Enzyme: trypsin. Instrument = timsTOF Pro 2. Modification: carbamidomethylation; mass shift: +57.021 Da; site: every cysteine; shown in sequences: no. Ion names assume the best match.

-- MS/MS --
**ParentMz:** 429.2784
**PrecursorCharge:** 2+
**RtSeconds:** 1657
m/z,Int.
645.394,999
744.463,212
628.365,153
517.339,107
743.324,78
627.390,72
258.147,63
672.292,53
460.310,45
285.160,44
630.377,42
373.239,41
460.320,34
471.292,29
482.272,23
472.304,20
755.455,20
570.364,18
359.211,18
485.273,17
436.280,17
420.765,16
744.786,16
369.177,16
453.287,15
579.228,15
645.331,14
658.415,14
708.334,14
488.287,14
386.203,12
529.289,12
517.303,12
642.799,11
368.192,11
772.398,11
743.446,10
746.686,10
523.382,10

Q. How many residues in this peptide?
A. Peptide length = 8 residues.

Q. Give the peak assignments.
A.
460.31 → y(4)
517.34 → y(5) +G
645.39 → y(6) +Q
744.46 → y(7) +V
485.27 → b(5)
627.39 → y(6)-H2O
628.37 → y(6)-NH3
420.77 → parent-NH3++
258.15 → int. GSL
386.20 → int. QGSL

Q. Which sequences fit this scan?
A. LVQGSLLK
Estimated confidence: 0.99

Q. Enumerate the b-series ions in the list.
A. b5.

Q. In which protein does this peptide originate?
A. Proliferating cellular nuclear antigen 1 (PCNA, Q9M7Q7), residues 6 to 13; the same sequence is also encoded elsewhere (other genes: 1).

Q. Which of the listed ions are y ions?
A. y4, y5, y6 and y7.

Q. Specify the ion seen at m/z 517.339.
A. The identity of the m/z 517.339 peak is y(5): the last 5 residues (GSLLK), charge 1+.